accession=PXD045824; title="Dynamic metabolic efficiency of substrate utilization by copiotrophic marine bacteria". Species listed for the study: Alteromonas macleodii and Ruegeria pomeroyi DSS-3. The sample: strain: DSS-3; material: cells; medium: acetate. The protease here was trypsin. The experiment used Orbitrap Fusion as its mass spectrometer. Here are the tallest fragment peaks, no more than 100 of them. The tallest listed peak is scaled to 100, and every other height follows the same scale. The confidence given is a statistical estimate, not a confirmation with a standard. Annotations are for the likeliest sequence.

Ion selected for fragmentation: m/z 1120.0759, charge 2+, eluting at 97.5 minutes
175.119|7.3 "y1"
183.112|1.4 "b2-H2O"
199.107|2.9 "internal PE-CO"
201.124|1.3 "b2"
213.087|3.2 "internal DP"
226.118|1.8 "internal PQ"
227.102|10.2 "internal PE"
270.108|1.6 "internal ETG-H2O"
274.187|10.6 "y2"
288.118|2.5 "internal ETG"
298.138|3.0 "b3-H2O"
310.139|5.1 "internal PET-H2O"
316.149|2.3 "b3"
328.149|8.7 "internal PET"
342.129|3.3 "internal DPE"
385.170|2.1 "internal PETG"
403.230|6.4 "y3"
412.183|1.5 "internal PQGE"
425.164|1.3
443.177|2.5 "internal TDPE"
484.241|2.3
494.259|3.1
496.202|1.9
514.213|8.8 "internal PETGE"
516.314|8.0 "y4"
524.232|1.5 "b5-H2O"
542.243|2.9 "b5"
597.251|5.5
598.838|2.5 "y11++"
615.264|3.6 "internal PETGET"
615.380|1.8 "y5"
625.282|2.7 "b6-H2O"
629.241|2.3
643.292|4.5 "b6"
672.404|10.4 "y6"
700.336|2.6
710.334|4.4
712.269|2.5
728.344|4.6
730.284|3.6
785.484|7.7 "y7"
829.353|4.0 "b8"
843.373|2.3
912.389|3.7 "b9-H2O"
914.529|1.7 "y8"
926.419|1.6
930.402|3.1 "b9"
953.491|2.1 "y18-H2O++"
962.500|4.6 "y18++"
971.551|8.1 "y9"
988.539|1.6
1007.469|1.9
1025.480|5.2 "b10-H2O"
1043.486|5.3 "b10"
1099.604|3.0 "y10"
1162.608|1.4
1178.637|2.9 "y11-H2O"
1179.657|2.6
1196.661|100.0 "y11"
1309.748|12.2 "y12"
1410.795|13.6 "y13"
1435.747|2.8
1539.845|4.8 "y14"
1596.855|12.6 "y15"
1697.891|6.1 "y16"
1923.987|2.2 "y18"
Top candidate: VTDPETGETLPQGEIGVIEVR - 99%
Calculated mass: 2238.1380 Da | Error: -0.3 ppm | Share of listed intensity explained: 87% | Cleavages seen: 18 of 20 | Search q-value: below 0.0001 | Protein match: Long-chain-fatty-acid--CoA ligase, putative (SPOA0282, Q5LKU7) | Location: 333-353 | Protein's organism: Ruegeria pomeroyi | Measured neutral mass: 2238.137 Da | Order not shown by the fragments: V1-T2, P4-E5